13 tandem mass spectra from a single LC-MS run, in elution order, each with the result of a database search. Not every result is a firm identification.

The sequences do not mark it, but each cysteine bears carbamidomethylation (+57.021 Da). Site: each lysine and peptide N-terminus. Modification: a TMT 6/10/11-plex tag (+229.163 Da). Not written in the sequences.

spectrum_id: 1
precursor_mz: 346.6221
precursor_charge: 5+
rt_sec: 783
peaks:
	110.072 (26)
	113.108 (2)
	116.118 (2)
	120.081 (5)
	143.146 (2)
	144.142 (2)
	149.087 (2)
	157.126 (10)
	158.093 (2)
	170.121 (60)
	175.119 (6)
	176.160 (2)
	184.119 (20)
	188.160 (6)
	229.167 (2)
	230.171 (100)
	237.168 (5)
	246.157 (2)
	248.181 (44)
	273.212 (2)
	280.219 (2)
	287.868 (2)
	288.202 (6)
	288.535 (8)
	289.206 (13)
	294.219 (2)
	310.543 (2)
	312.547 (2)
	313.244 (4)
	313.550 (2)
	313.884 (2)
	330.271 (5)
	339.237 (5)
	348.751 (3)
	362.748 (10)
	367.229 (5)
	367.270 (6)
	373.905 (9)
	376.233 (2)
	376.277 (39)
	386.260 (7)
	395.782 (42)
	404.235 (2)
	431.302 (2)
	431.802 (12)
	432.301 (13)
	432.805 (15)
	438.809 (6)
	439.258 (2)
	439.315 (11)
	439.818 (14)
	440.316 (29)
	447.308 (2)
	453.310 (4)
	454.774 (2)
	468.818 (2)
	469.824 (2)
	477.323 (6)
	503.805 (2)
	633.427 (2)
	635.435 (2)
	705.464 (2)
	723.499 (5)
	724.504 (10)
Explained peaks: nothing assigned
Candidates: unknown

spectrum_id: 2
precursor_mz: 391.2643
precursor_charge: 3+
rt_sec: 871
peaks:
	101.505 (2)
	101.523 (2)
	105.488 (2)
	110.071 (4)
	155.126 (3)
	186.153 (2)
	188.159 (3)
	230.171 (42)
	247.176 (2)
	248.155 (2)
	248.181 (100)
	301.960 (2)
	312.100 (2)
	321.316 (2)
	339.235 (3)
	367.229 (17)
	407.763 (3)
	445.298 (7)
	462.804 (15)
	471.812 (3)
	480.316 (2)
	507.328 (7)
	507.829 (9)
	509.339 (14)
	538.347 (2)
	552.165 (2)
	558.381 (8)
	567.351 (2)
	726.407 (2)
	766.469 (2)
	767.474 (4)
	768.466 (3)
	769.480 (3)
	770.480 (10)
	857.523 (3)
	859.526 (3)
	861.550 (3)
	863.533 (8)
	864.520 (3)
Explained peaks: nothing assigned
Candidates: no peptide assigned

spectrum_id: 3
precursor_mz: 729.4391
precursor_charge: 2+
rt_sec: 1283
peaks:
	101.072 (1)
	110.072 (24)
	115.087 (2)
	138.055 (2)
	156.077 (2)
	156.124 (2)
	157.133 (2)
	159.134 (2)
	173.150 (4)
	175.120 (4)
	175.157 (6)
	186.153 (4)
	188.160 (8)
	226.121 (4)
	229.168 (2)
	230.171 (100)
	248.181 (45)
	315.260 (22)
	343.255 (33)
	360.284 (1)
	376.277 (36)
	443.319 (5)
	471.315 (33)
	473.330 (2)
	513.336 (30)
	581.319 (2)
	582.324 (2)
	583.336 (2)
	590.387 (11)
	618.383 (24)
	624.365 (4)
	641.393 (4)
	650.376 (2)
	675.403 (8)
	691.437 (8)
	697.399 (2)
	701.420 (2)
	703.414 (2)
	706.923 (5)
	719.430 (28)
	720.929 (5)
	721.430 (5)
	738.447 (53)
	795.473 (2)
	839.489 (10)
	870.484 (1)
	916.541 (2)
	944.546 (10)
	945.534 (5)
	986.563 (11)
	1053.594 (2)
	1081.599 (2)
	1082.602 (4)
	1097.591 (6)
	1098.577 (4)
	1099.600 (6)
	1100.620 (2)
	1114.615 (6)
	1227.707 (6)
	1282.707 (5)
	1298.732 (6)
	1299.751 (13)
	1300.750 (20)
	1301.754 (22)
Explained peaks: nothing assigned
Candidates: none found

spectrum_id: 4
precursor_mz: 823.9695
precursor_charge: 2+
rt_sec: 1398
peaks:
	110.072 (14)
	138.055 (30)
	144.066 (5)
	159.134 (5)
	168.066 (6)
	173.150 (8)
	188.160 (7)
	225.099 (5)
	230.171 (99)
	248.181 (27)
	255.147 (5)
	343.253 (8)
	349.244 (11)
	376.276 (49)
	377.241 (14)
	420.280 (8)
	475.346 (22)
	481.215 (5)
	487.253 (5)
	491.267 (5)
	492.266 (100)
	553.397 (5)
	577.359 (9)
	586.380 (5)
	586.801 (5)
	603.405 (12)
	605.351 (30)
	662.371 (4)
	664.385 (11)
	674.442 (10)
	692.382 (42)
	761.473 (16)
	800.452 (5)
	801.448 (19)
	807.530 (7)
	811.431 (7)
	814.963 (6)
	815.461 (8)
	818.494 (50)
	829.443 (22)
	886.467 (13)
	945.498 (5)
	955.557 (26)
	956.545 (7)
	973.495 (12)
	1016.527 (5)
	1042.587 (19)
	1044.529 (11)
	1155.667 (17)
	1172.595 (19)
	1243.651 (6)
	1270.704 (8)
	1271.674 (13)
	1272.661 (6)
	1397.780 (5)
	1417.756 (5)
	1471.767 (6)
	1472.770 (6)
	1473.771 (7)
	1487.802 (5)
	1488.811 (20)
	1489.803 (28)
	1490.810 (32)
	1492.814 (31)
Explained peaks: nothing assigned
Candidates: no reliable match

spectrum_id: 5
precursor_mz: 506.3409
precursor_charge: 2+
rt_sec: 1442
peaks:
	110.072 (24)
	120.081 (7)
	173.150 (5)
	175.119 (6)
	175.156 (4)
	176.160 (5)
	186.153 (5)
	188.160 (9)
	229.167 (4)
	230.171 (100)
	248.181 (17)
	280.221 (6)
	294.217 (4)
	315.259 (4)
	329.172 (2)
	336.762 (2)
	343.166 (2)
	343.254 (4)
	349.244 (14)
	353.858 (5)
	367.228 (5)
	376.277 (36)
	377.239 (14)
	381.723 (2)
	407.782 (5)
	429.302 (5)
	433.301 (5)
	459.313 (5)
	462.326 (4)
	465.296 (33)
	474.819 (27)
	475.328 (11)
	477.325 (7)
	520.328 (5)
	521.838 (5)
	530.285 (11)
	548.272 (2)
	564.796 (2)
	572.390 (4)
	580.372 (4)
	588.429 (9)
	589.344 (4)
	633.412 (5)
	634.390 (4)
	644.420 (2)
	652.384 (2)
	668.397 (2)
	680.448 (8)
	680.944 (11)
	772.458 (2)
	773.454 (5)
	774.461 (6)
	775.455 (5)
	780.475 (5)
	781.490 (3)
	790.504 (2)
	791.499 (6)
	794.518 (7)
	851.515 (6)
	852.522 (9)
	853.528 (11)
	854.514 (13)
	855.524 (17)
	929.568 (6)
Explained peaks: nothing assigned
Candidates: unidentified

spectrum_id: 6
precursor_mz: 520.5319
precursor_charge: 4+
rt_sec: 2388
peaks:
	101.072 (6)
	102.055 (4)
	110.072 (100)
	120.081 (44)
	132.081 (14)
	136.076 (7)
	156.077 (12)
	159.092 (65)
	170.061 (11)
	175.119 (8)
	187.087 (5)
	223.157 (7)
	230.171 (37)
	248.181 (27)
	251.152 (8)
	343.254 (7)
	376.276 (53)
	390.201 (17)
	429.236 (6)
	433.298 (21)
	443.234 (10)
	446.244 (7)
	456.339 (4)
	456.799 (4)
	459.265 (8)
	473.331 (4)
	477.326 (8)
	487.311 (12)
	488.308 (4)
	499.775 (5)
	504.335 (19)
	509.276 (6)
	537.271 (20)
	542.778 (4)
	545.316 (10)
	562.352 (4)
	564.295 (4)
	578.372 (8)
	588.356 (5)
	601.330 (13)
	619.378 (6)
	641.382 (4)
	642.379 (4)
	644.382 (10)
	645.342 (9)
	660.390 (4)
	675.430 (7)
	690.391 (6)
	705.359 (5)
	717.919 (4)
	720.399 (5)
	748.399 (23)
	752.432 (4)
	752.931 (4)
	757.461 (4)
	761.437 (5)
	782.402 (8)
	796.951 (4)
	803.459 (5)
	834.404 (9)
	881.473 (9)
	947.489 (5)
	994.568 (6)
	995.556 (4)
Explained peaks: nothing assigned
Candidates: unknown

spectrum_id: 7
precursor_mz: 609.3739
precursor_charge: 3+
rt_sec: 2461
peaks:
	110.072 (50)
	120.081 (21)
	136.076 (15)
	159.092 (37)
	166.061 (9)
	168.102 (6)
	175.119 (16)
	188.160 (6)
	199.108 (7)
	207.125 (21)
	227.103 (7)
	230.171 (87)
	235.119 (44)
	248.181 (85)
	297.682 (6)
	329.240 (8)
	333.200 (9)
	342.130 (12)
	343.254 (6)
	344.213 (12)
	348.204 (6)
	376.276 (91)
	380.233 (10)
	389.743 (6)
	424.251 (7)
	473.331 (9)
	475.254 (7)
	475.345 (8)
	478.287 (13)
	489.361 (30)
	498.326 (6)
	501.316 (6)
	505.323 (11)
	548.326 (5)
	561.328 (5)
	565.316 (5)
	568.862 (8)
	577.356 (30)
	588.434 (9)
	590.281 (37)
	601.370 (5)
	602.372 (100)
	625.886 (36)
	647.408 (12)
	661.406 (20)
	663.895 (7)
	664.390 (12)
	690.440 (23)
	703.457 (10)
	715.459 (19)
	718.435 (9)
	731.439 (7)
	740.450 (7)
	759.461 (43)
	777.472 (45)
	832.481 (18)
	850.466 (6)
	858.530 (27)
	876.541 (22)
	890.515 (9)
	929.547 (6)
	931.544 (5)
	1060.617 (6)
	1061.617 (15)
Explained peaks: nothing assigned
Candidates: none found

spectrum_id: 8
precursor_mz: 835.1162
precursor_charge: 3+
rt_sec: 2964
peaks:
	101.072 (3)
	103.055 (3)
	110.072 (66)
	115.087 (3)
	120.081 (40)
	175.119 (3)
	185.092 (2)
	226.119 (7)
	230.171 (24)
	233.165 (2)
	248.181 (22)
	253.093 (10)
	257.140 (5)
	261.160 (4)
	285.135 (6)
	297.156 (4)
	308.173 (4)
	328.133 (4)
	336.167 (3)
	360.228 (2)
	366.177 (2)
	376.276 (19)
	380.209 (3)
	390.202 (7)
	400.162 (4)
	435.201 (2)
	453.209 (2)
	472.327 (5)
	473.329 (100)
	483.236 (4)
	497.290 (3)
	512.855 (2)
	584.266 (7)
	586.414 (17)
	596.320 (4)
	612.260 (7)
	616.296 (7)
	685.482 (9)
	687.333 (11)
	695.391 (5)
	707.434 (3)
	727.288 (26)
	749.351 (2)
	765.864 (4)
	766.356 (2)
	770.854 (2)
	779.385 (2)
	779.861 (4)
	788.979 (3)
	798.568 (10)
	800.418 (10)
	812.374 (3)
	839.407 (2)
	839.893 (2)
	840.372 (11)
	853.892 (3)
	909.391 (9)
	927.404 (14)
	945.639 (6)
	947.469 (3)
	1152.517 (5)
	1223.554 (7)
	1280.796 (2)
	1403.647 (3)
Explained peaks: nothing assigned
Candidates: no reliable match

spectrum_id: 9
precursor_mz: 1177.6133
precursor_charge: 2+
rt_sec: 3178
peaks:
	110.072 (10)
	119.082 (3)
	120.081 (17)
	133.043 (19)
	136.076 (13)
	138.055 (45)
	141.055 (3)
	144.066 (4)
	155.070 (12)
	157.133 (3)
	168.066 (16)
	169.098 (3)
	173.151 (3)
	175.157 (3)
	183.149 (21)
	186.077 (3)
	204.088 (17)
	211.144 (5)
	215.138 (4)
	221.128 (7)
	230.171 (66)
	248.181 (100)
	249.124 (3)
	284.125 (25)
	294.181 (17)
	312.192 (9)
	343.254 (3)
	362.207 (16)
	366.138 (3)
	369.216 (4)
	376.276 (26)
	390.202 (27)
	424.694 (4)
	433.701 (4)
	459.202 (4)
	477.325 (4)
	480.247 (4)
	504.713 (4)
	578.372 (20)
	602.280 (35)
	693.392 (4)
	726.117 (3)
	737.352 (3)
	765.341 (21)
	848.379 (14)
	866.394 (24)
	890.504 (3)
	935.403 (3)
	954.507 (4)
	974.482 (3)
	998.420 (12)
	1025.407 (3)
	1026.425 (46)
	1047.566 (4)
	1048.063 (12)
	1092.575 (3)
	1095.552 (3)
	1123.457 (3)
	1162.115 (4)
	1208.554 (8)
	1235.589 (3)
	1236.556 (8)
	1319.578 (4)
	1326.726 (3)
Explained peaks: nothing assigned
Candidates: no confident match

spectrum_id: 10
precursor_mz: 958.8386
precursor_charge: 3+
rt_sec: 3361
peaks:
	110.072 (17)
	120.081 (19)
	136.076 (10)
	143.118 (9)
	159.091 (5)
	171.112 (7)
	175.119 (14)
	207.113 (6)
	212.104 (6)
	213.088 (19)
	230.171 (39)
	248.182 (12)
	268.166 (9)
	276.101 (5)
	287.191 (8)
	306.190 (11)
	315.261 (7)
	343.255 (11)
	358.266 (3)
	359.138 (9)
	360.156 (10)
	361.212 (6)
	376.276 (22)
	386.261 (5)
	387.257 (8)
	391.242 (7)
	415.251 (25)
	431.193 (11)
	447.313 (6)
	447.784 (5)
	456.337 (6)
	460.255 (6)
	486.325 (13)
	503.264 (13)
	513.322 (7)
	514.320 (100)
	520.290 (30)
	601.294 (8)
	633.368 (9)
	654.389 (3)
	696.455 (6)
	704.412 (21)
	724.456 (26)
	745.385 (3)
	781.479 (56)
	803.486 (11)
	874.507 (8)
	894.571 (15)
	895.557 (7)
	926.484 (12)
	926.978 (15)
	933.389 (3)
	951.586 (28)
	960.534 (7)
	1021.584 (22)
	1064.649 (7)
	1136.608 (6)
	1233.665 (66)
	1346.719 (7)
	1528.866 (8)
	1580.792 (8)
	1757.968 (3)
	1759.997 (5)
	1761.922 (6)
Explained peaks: nothing assigned
Candidates: unidentified

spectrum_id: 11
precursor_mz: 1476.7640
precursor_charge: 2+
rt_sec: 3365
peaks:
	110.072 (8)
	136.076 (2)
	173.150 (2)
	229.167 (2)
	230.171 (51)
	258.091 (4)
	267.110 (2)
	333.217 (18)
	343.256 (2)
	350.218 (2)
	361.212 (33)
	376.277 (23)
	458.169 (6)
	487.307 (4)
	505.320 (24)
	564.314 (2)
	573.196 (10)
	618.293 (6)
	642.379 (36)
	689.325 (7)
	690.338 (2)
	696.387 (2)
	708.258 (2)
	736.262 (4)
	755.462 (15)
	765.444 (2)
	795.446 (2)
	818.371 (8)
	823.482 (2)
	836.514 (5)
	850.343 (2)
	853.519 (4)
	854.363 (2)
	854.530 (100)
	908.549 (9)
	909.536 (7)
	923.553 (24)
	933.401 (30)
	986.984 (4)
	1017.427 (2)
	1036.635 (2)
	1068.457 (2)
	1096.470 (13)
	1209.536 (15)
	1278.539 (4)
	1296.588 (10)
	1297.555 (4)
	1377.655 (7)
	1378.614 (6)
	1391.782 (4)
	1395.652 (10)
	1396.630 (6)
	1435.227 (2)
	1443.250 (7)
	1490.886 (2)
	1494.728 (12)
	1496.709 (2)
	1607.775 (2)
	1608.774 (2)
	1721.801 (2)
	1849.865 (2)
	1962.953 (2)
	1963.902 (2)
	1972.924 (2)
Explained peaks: nothing assigned
Candidates: none found

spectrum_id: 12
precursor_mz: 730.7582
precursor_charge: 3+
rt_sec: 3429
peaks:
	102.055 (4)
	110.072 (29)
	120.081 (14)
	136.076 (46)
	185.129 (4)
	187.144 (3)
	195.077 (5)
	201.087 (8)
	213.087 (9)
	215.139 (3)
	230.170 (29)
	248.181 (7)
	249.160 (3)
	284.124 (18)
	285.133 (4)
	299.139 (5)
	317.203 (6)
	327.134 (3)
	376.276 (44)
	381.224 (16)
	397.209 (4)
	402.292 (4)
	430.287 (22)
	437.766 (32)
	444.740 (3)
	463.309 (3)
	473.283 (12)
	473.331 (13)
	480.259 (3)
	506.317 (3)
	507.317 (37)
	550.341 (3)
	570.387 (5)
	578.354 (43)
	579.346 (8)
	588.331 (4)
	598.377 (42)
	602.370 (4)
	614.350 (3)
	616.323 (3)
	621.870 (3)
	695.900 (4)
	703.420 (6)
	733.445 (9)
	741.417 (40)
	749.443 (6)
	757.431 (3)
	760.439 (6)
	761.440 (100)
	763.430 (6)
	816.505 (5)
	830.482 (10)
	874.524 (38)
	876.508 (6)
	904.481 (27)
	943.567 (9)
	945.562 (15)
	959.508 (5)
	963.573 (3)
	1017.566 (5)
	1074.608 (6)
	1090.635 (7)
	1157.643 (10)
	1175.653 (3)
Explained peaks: nothing assigned
Candidates: no peptide assigned
Several fragments fit a peptide of similar m/z: SIPAYLAETLYYAMK, charge 3, m/z 731.41; its peaks: y1 376.28, b2 430.29, y2 507.32, y3 578.35, b4 598.38, y4 741.42, b5 761.44, b6 874.52, y5 904.48, b7 945.56, y6 1017.57, b8 1074.61, b9 1175.65

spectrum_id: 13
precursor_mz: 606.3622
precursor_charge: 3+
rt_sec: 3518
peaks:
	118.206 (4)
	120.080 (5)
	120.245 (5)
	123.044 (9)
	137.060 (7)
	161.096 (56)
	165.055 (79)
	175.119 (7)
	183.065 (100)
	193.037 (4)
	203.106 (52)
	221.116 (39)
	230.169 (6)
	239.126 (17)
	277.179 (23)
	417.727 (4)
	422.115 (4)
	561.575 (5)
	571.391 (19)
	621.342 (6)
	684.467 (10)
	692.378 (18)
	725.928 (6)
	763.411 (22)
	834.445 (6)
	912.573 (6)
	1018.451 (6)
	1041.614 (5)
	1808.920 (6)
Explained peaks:
- y1, 175.12
- tag ion, 230.17
- y5, 571.39
- b3, 621.34
- y6, 684.47
- b4, 692.38
- b5, 763.41
- b6, 834.45
- y8, 912.57
Candidates: {"EVYAAAAEVLGLILR": "95%"}
From protein: DNA-dependent protein kinase catalytic subunit (PRKDC, P78527)

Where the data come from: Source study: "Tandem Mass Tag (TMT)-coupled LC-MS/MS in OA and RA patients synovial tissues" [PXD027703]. The analysed material came from Homo sapiens. Sample details: run type: fraction series; material: synovial tissue; mixed groups: rheumatoid arthritis pools and osteoarthritis pools; extract: high pH reversed-phase peptide fraction. Protease: trypsin. Instrument: Q Exactive; fragmentation: HCD.